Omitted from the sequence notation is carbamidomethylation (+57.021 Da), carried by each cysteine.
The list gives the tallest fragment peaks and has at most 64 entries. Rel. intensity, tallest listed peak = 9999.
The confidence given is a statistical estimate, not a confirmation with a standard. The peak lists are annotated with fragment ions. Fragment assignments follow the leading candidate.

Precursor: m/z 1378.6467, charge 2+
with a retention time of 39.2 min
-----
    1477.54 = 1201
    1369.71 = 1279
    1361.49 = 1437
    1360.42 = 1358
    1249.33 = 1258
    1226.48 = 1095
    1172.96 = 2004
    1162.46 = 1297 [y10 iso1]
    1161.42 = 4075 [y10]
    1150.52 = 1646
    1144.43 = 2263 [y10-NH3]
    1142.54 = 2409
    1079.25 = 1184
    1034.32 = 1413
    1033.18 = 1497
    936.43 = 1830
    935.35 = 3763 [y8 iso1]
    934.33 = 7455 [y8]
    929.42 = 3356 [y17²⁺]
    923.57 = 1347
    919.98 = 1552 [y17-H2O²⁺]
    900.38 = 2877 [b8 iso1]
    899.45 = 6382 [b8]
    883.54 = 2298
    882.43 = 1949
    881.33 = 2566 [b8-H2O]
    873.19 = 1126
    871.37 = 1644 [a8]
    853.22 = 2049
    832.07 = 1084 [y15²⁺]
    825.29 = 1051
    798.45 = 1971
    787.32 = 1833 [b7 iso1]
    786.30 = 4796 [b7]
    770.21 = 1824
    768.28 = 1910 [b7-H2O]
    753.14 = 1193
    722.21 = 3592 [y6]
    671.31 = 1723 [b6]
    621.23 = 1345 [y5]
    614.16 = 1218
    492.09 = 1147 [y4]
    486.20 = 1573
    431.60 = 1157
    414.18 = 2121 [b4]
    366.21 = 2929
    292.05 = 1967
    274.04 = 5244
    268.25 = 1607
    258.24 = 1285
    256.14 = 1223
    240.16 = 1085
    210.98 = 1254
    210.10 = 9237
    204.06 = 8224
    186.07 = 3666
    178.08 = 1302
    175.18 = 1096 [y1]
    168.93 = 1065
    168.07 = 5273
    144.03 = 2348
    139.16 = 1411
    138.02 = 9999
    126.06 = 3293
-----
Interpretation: EGVQKEDIPPADLSDQVPDTESETR isolated at M+1, probability 75%; else EGVQKEDIPPADLSDQ(deam)VPDTESETR, probability 10%
Deamidation and a 13C precursor both add about 1 Da.
Precursor neutral mass: 2755.279 Da (M+1 peak)

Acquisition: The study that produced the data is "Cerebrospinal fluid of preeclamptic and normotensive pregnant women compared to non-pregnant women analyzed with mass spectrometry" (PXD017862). The analysed material came from Homo sapiens. The study asks whether pregnancy-related proteins in cerebrospinal fluid are associated with preeclampsia. CSF collected at spinal anesthesia from preeclamptic women, normotensive pregnant women and non-pregnant women was compared by label-free proteomics. Conditions of this sample: material: cerebrospinal fluid. Protease for the digest: trypsin. Data were collected with HCD fragmentation on Orbitrap Fusion Lumos. Low-resolution MS/MS; allow 0.5 m/z on fragment masses.